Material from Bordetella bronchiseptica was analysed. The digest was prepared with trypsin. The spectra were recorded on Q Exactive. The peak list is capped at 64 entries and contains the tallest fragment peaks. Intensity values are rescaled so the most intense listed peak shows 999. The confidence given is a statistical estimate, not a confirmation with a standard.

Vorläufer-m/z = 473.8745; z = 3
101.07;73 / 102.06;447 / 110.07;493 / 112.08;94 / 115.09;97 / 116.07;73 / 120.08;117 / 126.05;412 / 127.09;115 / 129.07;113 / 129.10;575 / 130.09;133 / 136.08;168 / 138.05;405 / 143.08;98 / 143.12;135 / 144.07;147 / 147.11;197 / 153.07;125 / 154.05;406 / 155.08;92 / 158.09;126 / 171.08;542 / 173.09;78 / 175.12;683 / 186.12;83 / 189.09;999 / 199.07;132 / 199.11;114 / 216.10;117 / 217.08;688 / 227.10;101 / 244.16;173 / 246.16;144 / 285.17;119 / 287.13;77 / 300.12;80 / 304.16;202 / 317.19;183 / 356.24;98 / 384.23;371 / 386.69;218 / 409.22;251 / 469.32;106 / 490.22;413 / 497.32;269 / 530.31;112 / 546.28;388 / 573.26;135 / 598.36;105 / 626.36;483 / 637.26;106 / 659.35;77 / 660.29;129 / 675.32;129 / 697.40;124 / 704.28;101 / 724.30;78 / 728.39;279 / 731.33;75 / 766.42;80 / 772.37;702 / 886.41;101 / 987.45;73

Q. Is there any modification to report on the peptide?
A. No, there is none to report.

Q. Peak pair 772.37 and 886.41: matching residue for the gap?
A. Delta = 114.04; match: asparagine (N) (residue mass 114.04).

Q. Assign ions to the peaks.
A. y1 (175.12), y2 (246.16), y3 (409.22), y4 (546.28), y5 (675.32), y6 (772.37), y6²⁺ (386.69), y7 (886.41), y8 (987.45), b2 (217.08), y1-NH3 (158.09), b2-H2O (199.07), b3-H2O (300.12), a2 (189.09), immonium E (102.06), immonium H (110.07), immonium Y (136.08)

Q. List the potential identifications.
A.
- SETDTNPEHYAR [99%]
Probably co-isolated: RQVLEASM[Oxidation]GEER (3+, m/z 474.23): b2 (285.17), y2 (304.16), b3 (384.23), y4 (490.22), b4 (497.32), b5 (626.36), y5 (637.26), b6 (697.40)